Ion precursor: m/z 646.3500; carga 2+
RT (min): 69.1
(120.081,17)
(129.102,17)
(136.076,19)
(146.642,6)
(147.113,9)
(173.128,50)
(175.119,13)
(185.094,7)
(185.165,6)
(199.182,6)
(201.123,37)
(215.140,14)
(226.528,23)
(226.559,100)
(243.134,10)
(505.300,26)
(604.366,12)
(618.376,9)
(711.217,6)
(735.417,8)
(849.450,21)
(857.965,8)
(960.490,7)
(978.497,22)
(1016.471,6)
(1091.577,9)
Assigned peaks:
147.113  y1
505.300  y5
604.366  y6
849.450  y8
978.497  y9
1091.577  y10
201.123  b2
129.102  y1-H2O
960.490  y9-H2O
173.128  a2
215.140  internal IE-CO
243.134  internal IE
Sequences that fit:
1. SLIENMVTGVTK, probability 99%
Mods: none | Calculated monoisotopic mass: 1290.6853 Da | Error: +0.1 ppm | Intensity explained: 50% | Cleavages seen: 6 of 11

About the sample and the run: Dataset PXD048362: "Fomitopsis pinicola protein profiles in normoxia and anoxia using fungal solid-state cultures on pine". The sample material stems from Fomitopsis pinicola. The peptides result from digestion with trypsin. MS used: Orbitrap Exploris 480.